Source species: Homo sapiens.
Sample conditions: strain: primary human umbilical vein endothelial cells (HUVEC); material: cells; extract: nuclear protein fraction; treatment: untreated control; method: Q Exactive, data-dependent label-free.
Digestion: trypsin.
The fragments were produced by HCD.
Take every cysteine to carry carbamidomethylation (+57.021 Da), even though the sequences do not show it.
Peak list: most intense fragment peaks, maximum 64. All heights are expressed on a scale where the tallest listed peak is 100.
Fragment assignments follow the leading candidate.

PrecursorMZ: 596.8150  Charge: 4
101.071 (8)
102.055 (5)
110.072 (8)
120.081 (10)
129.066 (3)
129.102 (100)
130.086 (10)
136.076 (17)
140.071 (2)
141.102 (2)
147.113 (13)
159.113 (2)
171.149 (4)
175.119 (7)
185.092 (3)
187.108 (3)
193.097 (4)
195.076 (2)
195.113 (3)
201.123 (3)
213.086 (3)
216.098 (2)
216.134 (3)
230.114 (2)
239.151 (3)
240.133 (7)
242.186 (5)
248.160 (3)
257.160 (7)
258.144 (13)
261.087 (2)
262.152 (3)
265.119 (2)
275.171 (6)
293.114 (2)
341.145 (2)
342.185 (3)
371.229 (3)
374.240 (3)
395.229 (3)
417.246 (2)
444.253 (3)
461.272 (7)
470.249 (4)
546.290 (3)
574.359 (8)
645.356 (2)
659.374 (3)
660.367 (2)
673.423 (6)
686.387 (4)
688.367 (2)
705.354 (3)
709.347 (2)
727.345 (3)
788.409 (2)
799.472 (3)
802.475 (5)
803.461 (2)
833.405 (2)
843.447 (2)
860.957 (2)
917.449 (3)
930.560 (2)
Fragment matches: 147.11 (y1), 275.17 (y2), 374.24 (y3), 461.27 (y4), 574.36 (y5), 673.42 (y6), 802.48 (y7), 930.56 (y8), 242.19 (b2), 371.23 (b3), 129.10 (y1-18), 130.09 (y1-17), 257.16 (y2-18), 258.14 (y2-17), 101.07 (Q immonium), 102.06 (E immonium), 136.08 (Y immonium)
Proposed peptides:
1) LKETQSKYEEAM(+15.99)KEVLSVQK | 99%
Mods: oxidation on M12
Formula: C103H174N26O36S
Matched intensity: 60%
Bond coverage: 10 of 19
Protein: Ankycorbin (RAI14, Q9P0K7)
Residues: 485-504
Protein's organism: Homo sapiens
Order taken from the database: L1-K2, T4-M12